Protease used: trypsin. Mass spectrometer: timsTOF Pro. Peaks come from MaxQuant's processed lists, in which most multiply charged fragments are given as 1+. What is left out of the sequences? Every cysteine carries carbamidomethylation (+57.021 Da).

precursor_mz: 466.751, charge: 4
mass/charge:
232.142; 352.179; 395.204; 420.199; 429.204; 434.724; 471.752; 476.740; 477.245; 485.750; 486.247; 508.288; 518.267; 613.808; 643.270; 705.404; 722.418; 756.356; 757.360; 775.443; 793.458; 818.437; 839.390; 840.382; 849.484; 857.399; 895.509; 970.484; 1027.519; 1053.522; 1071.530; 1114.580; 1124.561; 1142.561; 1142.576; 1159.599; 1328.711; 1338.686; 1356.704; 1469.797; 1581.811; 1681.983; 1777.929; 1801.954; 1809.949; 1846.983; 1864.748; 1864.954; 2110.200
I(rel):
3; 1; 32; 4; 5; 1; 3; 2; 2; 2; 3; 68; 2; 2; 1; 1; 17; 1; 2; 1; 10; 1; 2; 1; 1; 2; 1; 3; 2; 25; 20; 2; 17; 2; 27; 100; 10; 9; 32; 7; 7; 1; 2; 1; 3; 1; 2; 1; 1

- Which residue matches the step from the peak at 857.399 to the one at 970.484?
  Measured gap 113.085 versus residue mass 113.084: a match to leucine or isoleucine (L/I).

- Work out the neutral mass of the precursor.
  Evaluating 4 × (m/z − 1.00728) gives 1862.975 Da.

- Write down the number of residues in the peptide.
  16 residues.

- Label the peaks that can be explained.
  - y2 +GR, 232.14
- y3 +Y, 395.20
- y4 +L, 508.29
- y5 +K[+86.0368], 722.42
- y6 +A, 793.46
- b6, 643.27
- b7 +L, 756.36
- b8 +T, 857.40
- b8^2, 429.20
- b9 +I, 970.48
- b9^2, 485.75
- b10 +T, 1071.53
- b11 +A, 1142.58
- b12 +K[+86.0368], 1356.70
- b13 +L, 1469.80
- y5-17, 705.40
- b8-18, 839.39
- b8-18^2, 420.20
- b9-18^2, 476.74
- b10-18, 1053.52
- b11-18, 1124.56
- b12-18, 1338.69
- a11, 1114.58
- a12, 1328.71
- b9-18^2 isotope, 477.25

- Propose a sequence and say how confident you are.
  #1 SSHHHGLTITAK[+86.0368]LYGR [high, 90%]